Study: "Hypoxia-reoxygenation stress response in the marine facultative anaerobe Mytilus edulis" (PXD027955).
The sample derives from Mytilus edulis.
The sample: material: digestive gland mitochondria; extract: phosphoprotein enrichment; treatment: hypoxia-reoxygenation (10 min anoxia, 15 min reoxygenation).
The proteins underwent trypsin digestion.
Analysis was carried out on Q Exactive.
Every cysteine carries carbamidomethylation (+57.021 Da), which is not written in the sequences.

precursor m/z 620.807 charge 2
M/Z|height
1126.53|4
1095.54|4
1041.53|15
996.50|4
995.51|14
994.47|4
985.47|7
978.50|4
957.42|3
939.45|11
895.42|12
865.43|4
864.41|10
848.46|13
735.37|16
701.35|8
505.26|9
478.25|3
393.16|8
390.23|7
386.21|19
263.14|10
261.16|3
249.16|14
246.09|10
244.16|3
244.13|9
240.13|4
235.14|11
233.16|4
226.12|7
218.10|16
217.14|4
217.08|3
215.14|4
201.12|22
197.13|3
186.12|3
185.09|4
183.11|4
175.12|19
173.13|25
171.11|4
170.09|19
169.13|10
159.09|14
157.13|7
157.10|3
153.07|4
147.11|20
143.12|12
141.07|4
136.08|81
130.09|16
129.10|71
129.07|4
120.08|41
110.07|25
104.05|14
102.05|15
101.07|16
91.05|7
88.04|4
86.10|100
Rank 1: NMFLMVDKDK
Match probability: 0.99
Close rivals: none
Modified residues: none
Calculated mass: 1239.5992 Da
Explained intensity: 44%
Cleavages seen: 6 of 9
Order not fixed by the main ion series: N1-M2, M5-V6, K8-D9
Ions assigned: 147.11 [y1], 390.23 [y3], 505.26 [y4], 735.37 [y6], 848.46 [y7], 995.51 [y8], 246.09 [b2], 393.16 [b3], 129.10 [y1-H2O], 130.09 [y1-NH3], 244.13 [y2-H2O], 978.50 [y8-NH3], 218.10 [a2], 86.10 [immonium L/I], 88.04 [immonium D], 104.05 [immonium M], 120.08 [immonium F]